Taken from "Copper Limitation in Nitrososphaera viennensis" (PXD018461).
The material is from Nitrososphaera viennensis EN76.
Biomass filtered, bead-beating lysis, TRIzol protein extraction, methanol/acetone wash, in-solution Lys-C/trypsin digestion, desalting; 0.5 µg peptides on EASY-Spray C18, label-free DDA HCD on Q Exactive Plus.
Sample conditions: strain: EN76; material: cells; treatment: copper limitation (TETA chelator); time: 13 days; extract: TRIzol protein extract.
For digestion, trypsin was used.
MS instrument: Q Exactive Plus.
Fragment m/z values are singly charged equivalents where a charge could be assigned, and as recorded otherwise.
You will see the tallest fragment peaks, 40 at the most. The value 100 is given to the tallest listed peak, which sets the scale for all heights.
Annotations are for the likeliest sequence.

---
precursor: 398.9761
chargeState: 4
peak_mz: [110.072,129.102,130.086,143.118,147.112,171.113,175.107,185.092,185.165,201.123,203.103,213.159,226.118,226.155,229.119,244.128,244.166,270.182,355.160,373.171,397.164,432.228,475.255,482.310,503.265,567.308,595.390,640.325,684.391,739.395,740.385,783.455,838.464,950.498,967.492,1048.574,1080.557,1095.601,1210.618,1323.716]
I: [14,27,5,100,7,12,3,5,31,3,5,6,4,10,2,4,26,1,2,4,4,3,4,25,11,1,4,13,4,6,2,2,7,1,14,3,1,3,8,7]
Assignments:
* 147.11 = y1 +K
* 244.17 = y2 +P
* 432.23 = y4 +GM
* 503.27 = y5 +A
* 640.33 = y6 +H
* 739.40 = y7 +V
* 838.46 = y8 +V
* 967.49 = y9 +E
* 1095.60 = y10 +K
* 1210.62 = y11 +D
* 1323.72 = y12 +L
* 171.11 = b2 +GI
* 270.18 = b3 +V
* 129.10 = y1-18
* 130.09 = y1-17
* 226.16 = y2-18
* 475.26 = y9-18^2+
* 143.12 = a2
* 185.17 = internal IV-28
* 201.12 = internal LD-28
* 213.16 = internal IV
* 229.12 = internal LD
* 244.13 = internal DK
* 355.16 = internal DKE-18
* 373.17 = internal DKE
* 397.16 = internal HAGM
* 110.07 = immonium H
Peptide candidates: {"GIVLDKEVVHAGMPK": "99%"}
Modified residues: none
Elemental formula: C71H121N19O20S
Calculated mass: 1591.8756 Da
Intensity explained: 85%
Backbone bonds with an ion: 12 of 14
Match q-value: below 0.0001
Measured neutral mass: 1591.875 Da